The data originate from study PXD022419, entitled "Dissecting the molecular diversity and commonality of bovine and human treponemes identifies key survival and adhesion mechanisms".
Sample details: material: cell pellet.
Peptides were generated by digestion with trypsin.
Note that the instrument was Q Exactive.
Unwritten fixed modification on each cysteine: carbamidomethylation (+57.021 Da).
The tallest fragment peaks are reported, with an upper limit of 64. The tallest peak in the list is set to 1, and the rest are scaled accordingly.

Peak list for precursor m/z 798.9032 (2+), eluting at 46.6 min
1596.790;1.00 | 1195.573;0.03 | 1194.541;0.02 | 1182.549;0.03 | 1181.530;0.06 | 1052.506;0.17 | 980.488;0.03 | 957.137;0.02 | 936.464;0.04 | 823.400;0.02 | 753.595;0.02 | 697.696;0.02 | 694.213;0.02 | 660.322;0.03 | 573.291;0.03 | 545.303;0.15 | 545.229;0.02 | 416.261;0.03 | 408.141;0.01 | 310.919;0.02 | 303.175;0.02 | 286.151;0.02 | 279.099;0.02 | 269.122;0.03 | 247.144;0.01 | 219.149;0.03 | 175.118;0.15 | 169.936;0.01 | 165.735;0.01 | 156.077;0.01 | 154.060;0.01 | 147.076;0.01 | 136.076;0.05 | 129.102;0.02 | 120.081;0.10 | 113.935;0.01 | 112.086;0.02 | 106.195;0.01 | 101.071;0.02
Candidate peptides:
1. VFREEIYDEIQR, firm
Mods: none
Molecular formula: C71H109N19O23
Bond coverage: 9 of 11
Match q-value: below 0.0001
Source protein: Translational regulator CsrA (csrA, A0AA87NUD1)
Measured neutral mass: 1595.792 Da
Interpreted peaks:
ion	m/z
immonium Q	101.071
immonium R-NH3	112.086
immonium F	120.081
immonium Y	136.076
y1	175.118
a2	219.149
b2	247.144
y2-NH3	286.151
y2	303.175
int(YDE)	408.141
y3	416.261
y4	545.303
y5	660.322
y6	823.400
y7	936.464
b8	1052.506
b9	1181.530
y9	1194.541
prec	1596.790